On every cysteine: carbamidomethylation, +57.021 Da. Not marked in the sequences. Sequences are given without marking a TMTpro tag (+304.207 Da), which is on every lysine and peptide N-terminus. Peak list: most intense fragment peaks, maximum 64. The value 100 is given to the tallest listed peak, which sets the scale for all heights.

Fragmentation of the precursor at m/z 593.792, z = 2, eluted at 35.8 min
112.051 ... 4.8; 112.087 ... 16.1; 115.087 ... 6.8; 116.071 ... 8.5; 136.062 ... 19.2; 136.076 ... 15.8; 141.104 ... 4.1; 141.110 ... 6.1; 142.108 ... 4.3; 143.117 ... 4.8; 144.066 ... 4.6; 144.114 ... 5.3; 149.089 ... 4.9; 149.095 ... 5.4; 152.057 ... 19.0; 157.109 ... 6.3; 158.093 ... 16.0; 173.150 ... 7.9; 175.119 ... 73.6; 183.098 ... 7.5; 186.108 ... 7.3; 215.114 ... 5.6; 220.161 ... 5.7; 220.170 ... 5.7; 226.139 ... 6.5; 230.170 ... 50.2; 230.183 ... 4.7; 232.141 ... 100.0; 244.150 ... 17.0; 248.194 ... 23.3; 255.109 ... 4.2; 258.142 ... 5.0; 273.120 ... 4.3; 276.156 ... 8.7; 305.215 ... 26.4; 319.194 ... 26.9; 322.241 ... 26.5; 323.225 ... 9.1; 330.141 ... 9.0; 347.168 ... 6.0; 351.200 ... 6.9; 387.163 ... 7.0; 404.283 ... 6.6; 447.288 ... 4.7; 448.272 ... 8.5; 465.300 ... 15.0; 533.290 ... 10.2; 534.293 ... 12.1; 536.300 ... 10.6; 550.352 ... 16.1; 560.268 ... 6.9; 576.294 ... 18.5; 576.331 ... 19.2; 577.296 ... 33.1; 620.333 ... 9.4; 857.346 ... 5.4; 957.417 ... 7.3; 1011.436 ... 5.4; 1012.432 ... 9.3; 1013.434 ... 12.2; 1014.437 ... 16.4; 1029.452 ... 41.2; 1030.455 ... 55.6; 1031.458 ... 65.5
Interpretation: GGGSGYGGDR, probability 90%
Molecular formula: C42[13C]7H76N14[15N]2O18
Cleavages seen: 3 of 9
From protein: TATA-binding protein-associated factor 2N (TAF15, Q92804)
Taxon: Homo sapiens
Stretches of unproven order: G1-G5, Y6-G7, G8-D9
Assignments: 112.087 (imm. R-17); 136.076 (imm. Y); 157.109 (y1-18); 158.093 (y1-17); 175.119 (y1); 273.120 (y2-17); 305.215 (tag ion); 330.141 (y3-17); 347.168 (y3); 387.163 (y4-17); 620.333 (b5)

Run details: The sample analysed here came from Homo sapiens. Protein cleavage by trypsin. MS/MS on Orbitrap Exploris 480, fragmentation by HCD.